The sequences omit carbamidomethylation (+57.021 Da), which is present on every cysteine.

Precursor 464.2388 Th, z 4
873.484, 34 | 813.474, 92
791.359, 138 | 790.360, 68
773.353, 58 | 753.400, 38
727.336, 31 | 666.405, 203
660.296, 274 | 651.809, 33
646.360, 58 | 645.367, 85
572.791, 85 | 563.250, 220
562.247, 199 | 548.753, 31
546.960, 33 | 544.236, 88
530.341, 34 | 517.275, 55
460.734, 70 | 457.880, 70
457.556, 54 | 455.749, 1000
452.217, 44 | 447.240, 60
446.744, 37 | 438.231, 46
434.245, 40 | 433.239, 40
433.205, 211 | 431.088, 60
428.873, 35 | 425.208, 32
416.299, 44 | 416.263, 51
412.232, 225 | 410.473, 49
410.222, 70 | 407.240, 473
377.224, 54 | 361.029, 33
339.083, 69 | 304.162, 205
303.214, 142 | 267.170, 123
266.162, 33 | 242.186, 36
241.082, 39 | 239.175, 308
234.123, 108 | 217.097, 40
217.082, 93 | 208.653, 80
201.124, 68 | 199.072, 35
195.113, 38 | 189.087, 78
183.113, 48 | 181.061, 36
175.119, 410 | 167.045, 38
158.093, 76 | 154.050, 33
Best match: SEHQKLEEN[Deamidated]IDNIKR
Estimated probability: 80%
Runners-up: SEHQ[Deamidated]KLEENIDNIKR, probability 10%
Observed mass: 1852.926 Da
What each peak is for the leading candidate:
175.119	y1
303.214	y2
416.299	y3
208.653	y3 2+
530.341	y4
645.367	y5
873.484	y7
410.222	y13 4+
217.082	b2
548.753	b9 2+
158.093	y1-NH3
199.072	b2-H2O
189.087	a2
410.473	y13 4+ M+1

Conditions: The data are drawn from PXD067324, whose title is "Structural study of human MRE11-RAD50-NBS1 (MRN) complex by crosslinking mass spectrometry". The biological material was derived from Homo sapiens. Sample conditions: material: purified recombinant MRN complex with ATM and DNA; strain: Expi293F (expression host); treatment: BS3 crosslinking with 80 bp dsDNA, ATP and ATM; extract: in-gel trypsin digest. Protease used: trypsin. Instrument of acquisition: Orbitrap Exploris 480. Fragment m/z values are singly charged equivalents where a charge could be assigned, and as recorded otherwise.